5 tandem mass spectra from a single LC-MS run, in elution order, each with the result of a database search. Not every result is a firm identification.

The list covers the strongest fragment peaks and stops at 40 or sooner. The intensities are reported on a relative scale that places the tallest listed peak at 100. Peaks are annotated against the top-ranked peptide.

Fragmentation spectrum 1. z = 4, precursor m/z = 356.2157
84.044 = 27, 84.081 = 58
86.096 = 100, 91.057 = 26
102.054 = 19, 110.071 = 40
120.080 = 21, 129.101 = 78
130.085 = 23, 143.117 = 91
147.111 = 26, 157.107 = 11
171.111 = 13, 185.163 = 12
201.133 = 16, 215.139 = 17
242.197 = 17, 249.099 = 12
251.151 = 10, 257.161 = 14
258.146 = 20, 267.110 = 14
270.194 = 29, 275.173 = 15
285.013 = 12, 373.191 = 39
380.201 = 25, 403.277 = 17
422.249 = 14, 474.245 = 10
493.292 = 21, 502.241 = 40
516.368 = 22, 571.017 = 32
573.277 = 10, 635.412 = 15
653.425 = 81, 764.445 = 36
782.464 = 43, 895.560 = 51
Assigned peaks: 147.111 [y1+ +K]; 275.173 [y2+ +Q]; 422.249 [y3+ +F]; 373.191 [b6++]; 129.101 [y1-H2O+]; 130.085 [y1-NH3+]; 257.161 [y2-H2O+]; 258.146 [y2-NH3+]; 84.044 [imm. Q-NH3]; 84.081 [imm. K-NH3]; 86.096 [imm. L/I]; 120.080 [imm. F]
Ranked matches:
- SYPQLRRVFQK - 90%
PTMs: none
Bond coverage: 4 of 10

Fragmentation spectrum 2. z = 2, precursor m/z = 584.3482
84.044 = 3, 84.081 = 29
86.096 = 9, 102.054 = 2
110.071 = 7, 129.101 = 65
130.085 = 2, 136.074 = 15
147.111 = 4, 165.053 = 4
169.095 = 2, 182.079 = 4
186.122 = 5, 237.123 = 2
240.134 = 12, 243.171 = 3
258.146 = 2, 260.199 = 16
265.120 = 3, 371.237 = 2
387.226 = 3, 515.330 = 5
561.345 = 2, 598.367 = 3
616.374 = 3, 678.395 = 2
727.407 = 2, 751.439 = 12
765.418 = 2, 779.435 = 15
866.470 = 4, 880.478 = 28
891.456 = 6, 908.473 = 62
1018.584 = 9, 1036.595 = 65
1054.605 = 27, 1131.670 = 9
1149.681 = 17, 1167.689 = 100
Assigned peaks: 260.199 [y2+ +KL]; 387.226 [b3+ +RMV]; 515.330 [b4+ +K]; 616.374 [b5+ +T]; 779.435 [b6+ +Y]; 908.473 [b7+ +E]; 1036.595 [b8+ +K]; 243.171 [y2-NH3+]; 371.237 [y3-H2O+]; 598.367 [b5-H2O+]; 891.456 [b7-NH3+]; 1018.584 [b8-H2O+]; 751.439 [a6+]; 880.478 [a7+]; 1167.689 [precursor+]; 84.044 [imm. E-H2O]; 84.081 [imm. K-NH3]; 86.096 [imm. L/I]; 102.054 [imm. E]; 136.074 [imm. Y]
Ranked matches:
- RMVKTYEKL - 99%
PTMs: none
Bond coverage: 6 of 8
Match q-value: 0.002

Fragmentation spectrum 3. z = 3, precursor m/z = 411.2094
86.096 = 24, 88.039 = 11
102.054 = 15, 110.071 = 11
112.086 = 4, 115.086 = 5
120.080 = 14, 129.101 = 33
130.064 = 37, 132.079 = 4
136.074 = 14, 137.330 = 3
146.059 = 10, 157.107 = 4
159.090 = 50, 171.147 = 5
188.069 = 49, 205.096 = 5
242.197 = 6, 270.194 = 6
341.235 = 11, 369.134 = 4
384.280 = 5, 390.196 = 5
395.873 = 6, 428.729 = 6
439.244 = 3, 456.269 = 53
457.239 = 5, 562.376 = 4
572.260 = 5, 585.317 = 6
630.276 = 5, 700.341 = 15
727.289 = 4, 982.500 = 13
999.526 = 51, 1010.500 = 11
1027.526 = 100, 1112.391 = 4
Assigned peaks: 205.096 [y1+ +W]; 270.194 [b2+ +RI]; 341.235 [b3+ +A]; 456.269 [b4+ +D]; 585.317 [b5+ +E]; 700.341 [b6+ +D]; 428.729 [b7++ +R]; 457.239 [b8++ +G]; 1027.526 [b9+ +N]; 630.276 [y5-NH3+]; 439.244 [b4-NH3+]; 1010.500 [b9-NH3+]; 242.197 [a2+]; 999.526 [a9+]; 86.096 [imm. L/I]; 88.039 [imm. D]; 102.054 [imm. E]; 159.090 [imm. W]
Ranked matches:
- RIADEDRGNW - 99%
PTMs: none
Bond coverage: 8 of 9
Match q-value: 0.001

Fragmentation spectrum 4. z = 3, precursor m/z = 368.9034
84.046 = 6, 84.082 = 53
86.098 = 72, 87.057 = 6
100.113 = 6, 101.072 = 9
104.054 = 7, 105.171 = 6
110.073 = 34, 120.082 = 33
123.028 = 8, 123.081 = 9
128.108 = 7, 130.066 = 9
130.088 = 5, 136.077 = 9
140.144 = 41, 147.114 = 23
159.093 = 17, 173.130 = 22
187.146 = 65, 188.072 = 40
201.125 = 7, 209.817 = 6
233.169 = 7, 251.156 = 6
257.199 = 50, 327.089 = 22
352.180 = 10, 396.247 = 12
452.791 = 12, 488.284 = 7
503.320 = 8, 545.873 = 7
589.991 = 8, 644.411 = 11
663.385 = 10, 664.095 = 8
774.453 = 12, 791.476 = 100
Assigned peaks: 147.114 [y1+ +K]; 187.146 [y3++ +LL]; 791.476 [y7+]; 396.247 [y7++]; 452.791 [y8++ +I]; 201.125 [b2+ +SL]; 488.284 [b5+ +ISS]; 130.088 [y1-NH3+]; 774.453 [y7-NH3+]; 173.130 [a2+]; 84.082 [imm. K-NH3]; 86.098 [imm. L/I]; 120.082 [imm. F]
Ranked matches:
- SLISSFPLLK - 95%
PTMs: none
Bond coverage: 5 of 9
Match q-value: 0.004

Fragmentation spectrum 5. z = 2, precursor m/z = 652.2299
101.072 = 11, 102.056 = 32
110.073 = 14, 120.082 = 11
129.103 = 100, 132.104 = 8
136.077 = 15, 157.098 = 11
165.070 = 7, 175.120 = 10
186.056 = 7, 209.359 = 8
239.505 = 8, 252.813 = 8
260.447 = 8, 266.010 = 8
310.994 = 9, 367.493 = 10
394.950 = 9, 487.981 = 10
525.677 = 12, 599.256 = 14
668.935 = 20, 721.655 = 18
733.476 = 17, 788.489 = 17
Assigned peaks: no assignments
Ranked matches: not identified

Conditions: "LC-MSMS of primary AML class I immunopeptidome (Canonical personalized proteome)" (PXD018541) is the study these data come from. Source organism: Homo sapiens. About 98 million thawed leukemic blasts were snap-frozen. MHC class I peptides were immunopurified and analysed by label-free LC-MS/MS on a Q Exactive HF, mostly in two technical replicates per sample. Experimental condition: material: leukemic blasts; clinical group: acute myeloid leukemia; extract: MHC class I peptides. No digest: the peptides were measured without adding a protease. The instrument was Q Exactive HF.